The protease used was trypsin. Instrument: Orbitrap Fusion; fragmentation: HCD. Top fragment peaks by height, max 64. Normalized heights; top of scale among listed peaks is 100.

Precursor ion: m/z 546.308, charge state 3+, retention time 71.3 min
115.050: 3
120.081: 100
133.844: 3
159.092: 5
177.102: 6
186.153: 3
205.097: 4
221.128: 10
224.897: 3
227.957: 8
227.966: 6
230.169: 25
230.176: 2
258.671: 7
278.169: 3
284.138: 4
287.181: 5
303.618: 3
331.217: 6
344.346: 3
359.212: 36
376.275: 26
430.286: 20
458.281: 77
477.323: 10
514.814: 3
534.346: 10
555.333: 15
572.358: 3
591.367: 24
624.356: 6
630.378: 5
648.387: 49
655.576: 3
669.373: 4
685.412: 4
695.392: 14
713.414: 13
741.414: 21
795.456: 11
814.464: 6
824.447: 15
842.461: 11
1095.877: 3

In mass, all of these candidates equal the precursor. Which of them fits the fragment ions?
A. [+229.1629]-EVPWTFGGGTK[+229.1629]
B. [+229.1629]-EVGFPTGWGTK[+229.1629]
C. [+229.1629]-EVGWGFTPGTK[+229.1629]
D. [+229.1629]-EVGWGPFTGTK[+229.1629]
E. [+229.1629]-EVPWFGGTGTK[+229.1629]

(A)

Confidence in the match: confident
Ions assigned: 376.28 = y(1); 477.32 = y(2); 534.35 = y(3); 591.37 = y(4); 648.39 = y(5); 795.46 = y(6); 359.21 = b(1); 458.28 = b(2); 555.33 = b(3); 741.41 = b(4); 842.46 = b(5); 258.67 = y(3)-18(2+); 287.18 = y(4)-18(2+); 630.38 = y(5)-18; 824.45 = b(5)-18; 331.22 = a(1); 430.29 = a(2); 713.41 = a(4); 814.46 = a(5); 115.05 = GG internal; 177.10 = FG-28 internal; 205.10 = FG internal; 284.14 = PW internal; 120.08 = immonium F; 159.09 = immonium W; 230.17 = whole tag